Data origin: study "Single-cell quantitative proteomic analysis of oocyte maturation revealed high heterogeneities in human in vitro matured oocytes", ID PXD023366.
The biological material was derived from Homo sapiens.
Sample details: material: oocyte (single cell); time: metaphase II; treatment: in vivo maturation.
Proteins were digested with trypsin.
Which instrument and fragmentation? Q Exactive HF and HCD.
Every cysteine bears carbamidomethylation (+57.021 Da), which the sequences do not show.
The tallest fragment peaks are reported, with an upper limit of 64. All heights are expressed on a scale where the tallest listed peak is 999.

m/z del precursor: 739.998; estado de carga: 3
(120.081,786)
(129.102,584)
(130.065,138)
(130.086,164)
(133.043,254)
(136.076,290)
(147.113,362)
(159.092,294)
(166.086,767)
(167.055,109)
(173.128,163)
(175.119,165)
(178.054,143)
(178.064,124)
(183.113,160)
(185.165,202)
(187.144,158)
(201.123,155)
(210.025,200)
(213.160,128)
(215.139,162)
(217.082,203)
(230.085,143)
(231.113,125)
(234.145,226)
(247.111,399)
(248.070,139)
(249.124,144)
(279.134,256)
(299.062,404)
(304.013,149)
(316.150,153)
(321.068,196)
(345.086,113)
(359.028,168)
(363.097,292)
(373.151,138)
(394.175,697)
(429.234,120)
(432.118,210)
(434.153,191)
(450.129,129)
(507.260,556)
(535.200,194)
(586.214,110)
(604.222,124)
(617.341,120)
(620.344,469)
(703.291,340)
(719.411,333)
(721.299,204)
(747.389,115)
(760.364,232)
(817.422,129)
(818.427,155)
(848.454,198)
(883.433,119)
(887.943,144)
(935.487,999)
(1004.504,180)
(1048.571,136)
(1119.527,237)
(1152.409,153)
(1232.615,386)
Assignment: CCLTSVSCDSISEVLLCSK (prob. 99%)
Cleavages seen: 13 of 18
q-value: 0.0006
Protein match: NACHT, LRR and PYD domains-containing protein 9 (NLRP9, Q7RTR0)
Protein positions: 781-799
Taxon: Homo sapiens
Peptide ends: one end was not made by the enzyme
Order not fixed by the main ion series: S5-V6, S7-S10
Assignments: 935.487 (y8), 394.175 (y3), 129.102 (y1-18), 507.260 (y4), 620.344 (y5), 1232.615 (y11-18), 147.113 (y1), 703.291 (b6-18), 719.411 (y6), 363.097 (int(SCD)), 133.043 (a1), 234.145 (y2), 721.299 (b6), 848.454 (y7), 321.068 (b2), 535.200 (b4), 434.153 (b3), 130.086 (y1-17), 316.150 (int(DSI)), 1152.409 (b10-18), 1048.571 (y9), 450.129 (int(SCDS)), 604.222 (b5-18), 429.234 (int(ISEV)), 345.086 (int(SCD-18))